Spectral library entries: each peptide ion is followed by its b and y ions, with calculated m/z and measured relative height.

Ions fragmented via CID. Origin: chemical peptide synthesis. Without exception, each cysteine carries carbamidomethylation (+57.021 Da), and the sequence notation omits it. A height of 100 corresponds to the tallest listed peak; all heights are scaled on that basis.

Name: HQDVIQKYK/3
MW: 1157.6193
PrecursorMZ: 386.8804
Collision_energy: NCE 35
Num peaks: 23
147.113 8 y1
191.079 2 b3^2
240.614 6 b4^2
266.125 8 b2
283.668 6 y4^2
297.156 3 b5^2
310.176 10 y2
340.211 17 y5^2
361.185 6 b6^2
381.152 100 b3
425.233 4 b7^2
438.271 18 y3
447.258 8 y7^2
480.220 65 b4
506.764 15 b8^2
511.287 9 y8^2
566.330 40 y4
593.304 9 b5
679.414 8 y5
721.363 4 b6
778.482 1 y6
849.458 1 b7
893.509 1 y7

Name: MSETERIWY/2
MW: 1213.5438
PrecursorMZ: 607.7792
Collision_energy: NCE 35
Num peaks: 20
182.081 9 y1
219.080 4 b2
319.176 1 y4^2
348.122 3 b3
367.661 1 b6^2
368.160 33 y2
424.203 1 b7^2
449.170 5 b4
481.245 4 y3
517.242 100 b8^2
542.259 5 y8^2
578.213 3 b5
637.346 11 y4
734.314 12 b6
766.388 10 y5
847.398 68 b7
867.436 18 y6
996.479 15 y7
1033.477 44 b8
1083.510 12 y8

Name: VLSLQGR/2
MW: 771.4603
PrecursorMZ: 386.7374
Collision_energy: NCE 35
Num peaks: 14
175.119 25 y1
213.160 34 b2
232.140 4 y2
237.145 1 y4^2
280.661 2 y5^2
300.192 4 b3
337.203 3 y6^2
360.199 6 y3
413.276 1 b4
473.283 6 y4
541.334 2 b5
560.315 100 y5
598.356 12 b6
673.399 3 y6